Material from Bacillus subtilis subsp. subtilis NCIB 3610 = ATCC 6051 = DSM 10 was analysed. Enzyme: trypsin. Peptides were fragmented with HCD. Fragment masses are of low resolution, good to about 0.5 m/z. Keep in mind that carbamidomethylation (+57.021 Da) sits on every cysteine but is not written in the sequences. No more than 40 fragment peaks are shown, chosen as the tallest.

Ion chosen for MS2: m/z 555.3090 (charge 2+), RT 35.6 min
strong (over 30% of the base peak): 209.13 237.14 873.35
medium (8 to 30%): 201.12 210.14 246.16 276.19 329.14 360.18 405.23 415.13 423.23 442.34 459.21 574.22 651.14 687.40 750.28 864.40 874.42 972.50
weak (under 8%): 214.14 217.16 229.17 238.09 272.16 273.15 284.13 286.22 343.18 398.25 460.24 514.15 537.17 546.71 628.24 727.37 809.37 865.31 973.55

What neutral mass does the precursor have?
1108.603 Da, i.e. (m/z − 1.00728) × 2.

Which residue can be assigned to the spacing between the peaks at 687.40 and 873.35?
gap=185.95; residue=tryptophan (W); residue mass=186.08

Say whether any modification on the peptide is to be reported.
No modification to report.

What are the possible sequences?
#1 HVWIDVNVK | 99%

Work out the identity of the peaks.
ion	m/z
y2	246.16
y3	360.18
y4	459.21
y5	574.22
y6	687.40
y7	873.35
y8	972.50
b2	237.14
b3	423.23
b5	651.14
b6	750.28
b7	864.40
y2-NH3	229.17
y3-NH3	343.18
b3-H2O	405.23
a2	209.13
y4 13C	460.24
b7 13C	865.31
y7 13C	874.42
y8 13C	973.55